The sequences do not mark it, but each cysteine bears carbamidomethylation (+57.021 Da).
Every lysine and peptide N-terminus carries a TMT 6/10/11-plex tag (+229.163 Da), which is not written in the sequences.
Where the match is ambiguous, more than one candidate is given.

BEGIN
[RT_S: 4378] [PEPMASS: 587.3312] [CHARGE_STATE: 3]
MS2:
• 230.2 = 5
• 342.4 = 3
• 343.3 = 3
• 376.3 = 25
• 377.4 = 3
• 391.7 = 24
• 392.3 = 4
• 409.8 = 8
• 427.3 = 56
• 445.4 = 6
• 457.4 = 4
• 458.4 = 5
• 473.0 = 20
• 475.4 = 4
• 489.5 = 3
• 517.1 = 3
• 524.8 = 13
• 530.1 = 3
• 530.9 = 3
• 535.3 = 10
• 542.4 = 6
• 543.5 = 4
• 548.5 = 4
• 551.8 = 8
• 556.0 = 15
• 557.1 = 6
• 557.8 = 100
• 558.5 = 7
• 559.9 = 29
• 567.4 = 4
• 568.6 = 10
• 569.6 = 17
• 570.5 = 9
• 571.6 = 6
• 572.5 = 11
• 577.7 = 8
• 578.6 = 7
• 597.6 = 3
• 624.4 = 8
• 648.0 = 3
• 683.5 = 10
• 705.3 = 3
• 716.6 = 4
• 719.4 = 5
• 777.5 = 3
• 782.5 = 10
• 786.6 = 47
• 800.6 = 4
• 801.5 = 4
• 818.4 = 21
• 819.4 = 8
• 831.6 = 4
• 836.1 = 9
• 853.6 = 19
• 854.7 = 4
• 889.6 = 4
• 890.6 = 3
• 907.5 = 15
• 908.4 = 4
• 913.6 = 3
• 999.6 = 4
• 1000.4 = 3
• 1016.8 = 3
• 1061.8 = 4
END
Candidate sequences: {"SVAPVVAPSVGTNYVA": "90%"}
Mods: only the fixed ones
Formula: C77[13C]4H131N18[15N]O24
Share of listed intensity explained: 32%
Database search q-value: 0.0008
Specificity: one end was not made by the enzyme
Order not fixed by the main ion series: S1-V5, P8-V10, G11-T12, N13-Y14
Ion assignments:
b(7) 2+	427.3
b(10)-H2O 2+	559.9
y(6)	624.4
b(12) 2+	648.0
b(5)	683.5
y(7)-H2O	705.3
b(6)	782.5
b(14) 2+	786.6
b(15) 2+	836.1
b(7)	853.6
b(7) 13C	854.7
y(9)	907.5
y(9) 13C	908.4

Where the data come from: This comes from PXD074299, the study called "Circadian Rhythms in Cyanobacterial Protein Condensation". The sample is from Synechococcus elongatus PCC 7942 = FACHB-805. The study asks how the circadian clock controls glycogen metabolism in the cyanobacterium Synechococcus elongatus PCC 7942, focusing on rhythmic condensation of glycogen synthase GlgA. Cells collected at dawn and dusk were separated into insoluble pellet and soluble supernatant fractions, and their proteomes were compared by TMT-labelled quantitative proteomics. Protease for the digest: trypsin. Data were collected with CID fragmentation on Orbitrap Fusion Lumos. The fragment scans are low resolution (about ±0.5 m/z).